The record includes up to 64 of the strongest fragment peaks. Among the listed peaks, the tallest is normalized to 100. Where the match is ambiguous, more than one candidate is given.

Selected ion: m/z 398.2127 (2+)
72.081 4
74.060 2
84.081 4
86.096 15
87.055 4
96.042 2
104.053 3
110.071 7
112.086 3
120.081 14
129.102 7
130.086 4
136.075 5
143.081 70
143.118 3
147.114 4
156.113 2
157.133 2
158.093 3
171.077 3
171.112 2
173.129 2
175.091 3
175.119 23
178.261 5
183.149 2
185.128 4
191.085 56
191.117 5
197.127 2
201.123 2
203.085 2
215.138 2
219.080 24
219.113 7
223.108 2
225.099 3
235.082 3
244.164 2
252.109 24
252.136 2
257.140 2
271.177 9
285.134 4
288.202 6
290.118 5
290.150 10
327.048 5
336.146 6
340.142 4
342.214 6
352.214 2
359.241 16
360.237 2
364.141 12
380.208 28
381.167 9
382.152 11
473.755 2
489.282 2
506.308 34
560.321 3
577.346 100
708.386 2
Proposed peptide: SMAFALR
Confidence: confident
Elemental formula: C35H58N10O9S
Calculated monoisotopic mass: 794.4109 Da
Precursor mass error: -0.1 ppm
Share of listed intensity explained: 58%
Bond coverage: 6 of 6
Fragment annotation: imm L/I (86.096), imm M (104.053), imm R-NH3 (112.086), imm F (120.081), int(AL-CO) (157.133), y1-NH3 (158.093), int(MA-CO) (175.091), y1 (175.119), int(AL) (185.128), a2 (191.085), int(AF-CO) (191.117), int(MA) (203.085), b2 (219.080), int(AF) (219.113), y2-NH3 (271.177), y2 (288.202), b3 (290.118), int(AFA) (290.150), y3-NH3 (342.214), y3 (359.241), y4-NH3 (489.282), y4 (506.308), y5-NH3 (560.321), y5 (577.346), y6 (708.386)

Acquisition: Recorded for this sample: organism: Saccharomyces cerevisiae. The peptides result from digestion with trypsin. These are HCD spectra.